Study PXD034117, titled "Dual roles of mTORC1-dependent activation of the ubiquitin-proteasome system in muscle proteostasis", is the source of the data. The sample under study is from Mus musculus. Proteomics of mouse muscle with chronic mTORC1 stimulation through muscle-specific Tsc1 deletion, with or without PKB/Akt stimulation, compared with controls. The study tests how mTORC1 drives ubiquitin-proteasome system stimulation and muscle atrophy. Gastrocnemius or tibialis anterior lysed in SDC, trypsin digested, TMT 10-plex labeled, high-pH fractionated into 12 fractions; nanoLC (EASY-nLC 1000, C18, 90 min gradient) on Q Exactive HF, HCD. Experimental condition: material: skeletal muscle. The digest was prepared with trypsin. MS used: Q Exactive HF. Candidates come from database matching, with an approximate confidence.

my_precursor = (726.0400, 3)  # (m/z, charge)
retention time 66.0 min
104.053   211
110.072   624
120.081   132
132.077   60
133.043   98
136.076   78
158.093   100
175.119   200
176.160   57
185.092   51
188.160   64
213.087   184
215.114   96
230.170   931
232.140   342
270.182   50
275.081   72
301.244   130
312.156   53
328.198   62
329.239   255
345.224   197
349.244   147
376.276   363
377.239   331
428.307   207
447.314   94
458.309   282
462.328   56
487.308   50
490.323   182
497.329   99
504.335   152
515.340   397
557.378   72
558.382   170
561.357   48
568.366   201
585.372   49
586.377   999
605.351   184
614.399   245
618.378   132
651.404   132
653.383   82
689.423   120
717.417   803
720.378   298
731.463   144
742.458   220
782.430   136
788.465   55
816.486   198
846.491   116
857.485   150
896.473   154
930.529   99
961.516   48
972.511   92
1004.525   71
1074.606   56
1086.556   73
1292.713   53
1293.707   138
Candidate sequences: {"(+229.16)-VVSAMVNC(+57.02)NDDQGVLLGR": "99%"}
Modifications: a TMT 6/10/11-plex tag on the N-terminus and carbamidomethylation on C8 | Molecular formula: C87[13C]4H155N26[15N]O30S2 | Monoisotopic mass: 2175.0979 Da | Error: +0.1 ppm | Explained intensity: 61% | Bond coverage: 17 of 17 | Source protein: Protein-glutamine gamma-glutamyltransferase 2 (Tgm2, P21981) | Species: Mus musculus | Measured neutral mass: 2175.098 Da
Peak annotations:
m/z 586.377: b4
m/z 230.170: whole tag
m/z 717.417: b5
m/z 515.340: b3
m/z 232.140: y2
m/z 458.309: y4
m/z 329.239: b1
m/z 614.399: y6
m/z 742.458: y7
m/z 104.053: imm. M
m/z 428.307: b2
m/z 568.366: b4-H2O
m/z 175.119: y1
m/z 816.486: b6
m/z 345.224: y3
m/z 558.382: a4
m/z 857.485: y8
m/z 301.244: a1
m/z 689.423: a5
m/z 158.093: y1-NH3
m/z 497.329: b3-H2O
m/z 930.529: b7
m/z 133.043: imm. C(cam)
m/z 215.114: y2-NH3
m/z 972.511: y9
m/z 1086.556: y10
m/z 275.081: int(NC(+57.02))
m/z 557.378: y5
m/z 328.198: y3-NH3
m/z 270.182: int(GVL)
Likely interfering peptide: (+229.16)-FIYENHPDVFSDSSMDHFQK(+229.16)/4 at m/z 726.11, with y1 376.276, b2 490.323, y2 504.335, y3 651.404, b3 653.383, b4 782.430, y4 788.465, b5 896.473